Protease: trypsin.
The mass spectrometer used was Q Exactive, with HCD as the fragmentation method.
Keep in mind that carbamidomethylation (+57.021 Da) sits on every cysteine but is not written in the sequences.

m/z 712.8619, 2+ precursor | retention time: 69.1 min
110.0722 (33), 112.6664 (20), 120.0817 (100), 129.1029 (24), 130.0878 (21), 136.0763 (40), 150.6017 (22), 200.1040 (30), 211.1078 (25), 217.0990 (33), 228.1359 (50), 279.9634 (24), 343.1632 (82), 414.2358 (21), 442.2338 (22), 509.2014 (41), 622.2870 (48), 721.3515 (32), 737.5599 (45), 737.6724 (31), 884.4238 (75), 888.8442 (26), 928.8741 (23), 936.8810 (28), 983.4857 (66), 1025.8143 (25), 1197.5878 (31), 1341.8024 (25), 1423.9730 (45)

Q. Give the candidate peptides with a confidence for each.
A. INDVVYVIDSCK
Estimated probability: 0.99

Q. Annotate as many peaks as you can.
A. y1-H2O (129.1029), y1-NH3 (130.0878), imm Y (136.0763), b2-NH3 (211.1078), b2 (228.1359), b3 (343.1632), a4 (414.2358), b4 (442.2338), y4 (509.2014), y5 (622.2870), y6 (721.3515), y7 (884.4238), y8 (983.4857), y10 (1197.5878)

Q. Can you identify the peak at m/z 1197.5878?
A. The peak at m/z 1197.5878 belongs to y10, i.e. the last 10 residues (DVVYVIDSCK), charge 1+.